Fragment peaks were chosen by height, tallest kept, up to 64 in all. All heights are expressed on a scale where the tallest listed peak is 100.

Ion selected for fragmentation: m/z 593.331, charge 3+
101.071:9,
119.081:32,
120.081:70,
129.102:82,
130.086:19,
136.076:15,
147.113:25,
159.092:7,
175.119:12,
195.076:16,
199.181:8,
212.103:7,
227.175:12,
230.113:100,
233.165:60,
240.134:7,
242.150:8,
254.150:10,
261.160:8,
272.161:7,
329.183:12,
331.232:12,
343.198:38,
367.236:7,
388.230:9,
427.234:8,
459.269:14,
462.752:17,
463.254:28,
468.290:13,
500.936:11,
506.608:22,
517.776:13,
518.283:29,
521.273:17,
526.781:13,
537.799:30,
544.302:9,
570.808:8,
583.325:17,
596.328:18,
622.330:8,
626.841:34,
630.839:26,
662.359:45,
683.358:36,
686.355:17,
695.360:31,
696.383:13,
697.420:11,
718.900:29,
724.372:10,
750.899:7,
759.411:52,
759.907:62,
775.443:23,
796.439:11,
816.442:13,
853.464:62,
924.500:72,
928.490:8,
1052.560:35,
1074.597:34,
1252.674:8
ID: FLKEWPFDRLDALK
How sure: high
Formula: C86H128N20O21; Share of listed intensity explained: 40%; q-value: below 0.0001; Protein match: Methylmalonyl-CoA carboxytransferase (Amuc_2034, B2UP73); Position in protein: 57-70; Species: Akkermansia muciniphila; Order not fixed by the main ion series: P6-D11, A12-L13
Marked peaks:
101.071:9 unassigned,
119.081:32 unassigned,
120.081:70 imm(F),
129.102:82 y(1)-H2O,
130.086:19 y(1)-NH3,
136.076:15 unassigned,
147.113:25 y(1),
159.092:7 imm(W),
175.119:12 unassigned,
195.076:16 unassigned,
199.181:8 unassigned,
212.103:7 unassigned,
227.175:12 unassigned,
230.113:100 unassigned,
233.165:60 a(2),
240.134:7 unassigned,
242.150:8 unassigned,
254.150:10 unassigned,
261.160:8 b(2),
272.161:7 unassigned,
329.183:12 unassigned,
331.232:12 y(3),
343.198:38 unassigned,
367.236:7 unassigned,
388.230:9 unassigned,
427.234:8 unassigned,
459.269:14 unassigned,
462.752:17 unassigned,
463.254:28 unassigned,
468.290:13 unassigned,
500.936:11 unassigned,
506.608:22 y(12)+++,
517.776:13 unassigned,
518.283:29 unassigned,
521.273:17 unassigned,
526.781:13 unassigned,
537.799:30 y(9)++,
544.302:9 y(13)+++,
570.808:8 unassigned,
583.325:17 unassigned,
596.328:18 unassigned,
622.330:8 y(10)-NH3++,
626.841:34 unassigned,
630.839:26 y(10)++,
662.359:45 unassigned,
683.358:36 unassigned,
686.355:17 b(5)-H2O,
695.360:31 y(11)++,
696.383:13 unassigned,
697.420:11 unassigned,
718.900:29 unassigned,
724.372:10 b(11)++,
750.899:7 unassigned,
759.411:52 y(12)++,
759.907:62 y(12)++ M+1,
775.443:23 unassigned,
796.439:11 unassigned,
816.442:13 b(13)++,
853.464:62 unassigned,
924.500:72 unassigned,
928.490:8 unassigned,
1052.560:35 unassigned,
1074.597:34 y(9),
1252.674:8 unassigned

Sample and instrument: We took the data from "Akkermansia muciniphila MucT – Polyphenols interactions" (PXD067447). Organism(s): Akkermansia muciniphila ATCC BAA-835. Recorded for this sample: strain: MucT (ATCC BAA-835); material: cells; medium: basal medium; treatment: vehicle control; time: 21 h. The digest was prepared with trypsin. Instrument and fragmentation method: Orbitrap Exploris 480, HCD.